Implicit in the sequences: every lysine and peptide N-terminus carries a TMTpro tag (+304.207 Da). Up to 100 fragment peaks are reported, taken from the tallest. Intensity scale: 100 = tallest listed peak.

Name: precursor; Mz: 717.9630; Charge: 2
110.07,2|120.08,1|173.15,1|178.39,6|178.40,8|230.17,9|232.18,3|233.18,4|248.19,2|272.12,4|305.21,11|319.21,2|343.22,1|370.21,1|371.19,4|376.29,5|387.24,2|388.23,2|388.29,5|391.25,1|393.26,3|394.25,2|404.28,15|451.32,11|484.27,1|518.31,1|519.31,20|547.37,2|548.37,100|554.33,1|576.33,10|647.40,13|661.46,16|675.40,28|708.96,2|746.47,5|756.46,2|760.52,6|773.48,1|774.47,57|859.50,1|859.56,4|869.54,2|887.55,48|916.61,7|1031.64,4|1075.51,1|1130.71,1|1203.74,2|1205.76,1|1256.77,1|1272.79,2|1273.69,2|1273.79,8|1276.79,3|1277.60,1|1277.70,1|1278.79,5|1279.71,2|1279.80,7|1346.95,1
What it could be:
- VDGVVIPK, probability 99%
Formula: C54[13C]14H117N11[15N]4O17 | Bond coverage: 7 of 7 | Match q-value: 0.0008 | Protein: Oxysterol-binding protein homolog 6 (OSH6, Q02201) | Precursor neutral mass: 1433.911 Da | Stretches of unproven order: none
Peak labels:
m/z 451.32: y1
m/z 548.37: y2
m/z 661.46: y3
m/z 760.52: y4
m/z 916.61: y6
m/z 1031.64: y7
m/z 404.28: b1
m/z 519.31: b2
m/z 576.33: b3
m/z 675.40: b4
m/z 774.47: b5
m/z 887.55: b6
m/z 756.46: b5-H2O
m/z 869.54: b6-H2O
m/z 376.29: a1
m/z 647.40: a4
m/z 746.47: a5
m/z 859.56: a6
m/z 708.96: prec-H2O++
m/z 272.12: int DGV
m/z 371.19: int DGVV
m/z 305.21: cleaved tag

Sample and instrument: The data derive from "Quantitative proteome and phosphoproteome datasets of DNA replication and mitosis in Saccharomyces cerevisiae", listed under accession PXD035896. The sample is from Saccharomyces cerevisiae. Recorded for this sample: strain: W303; material: cells; genotype: wild type; medium: YEPD (yeast extract, peptone, glucose); method: TMT isobaric labelling. Enzyme: trypsin. MS/MS fragmentation: HCD.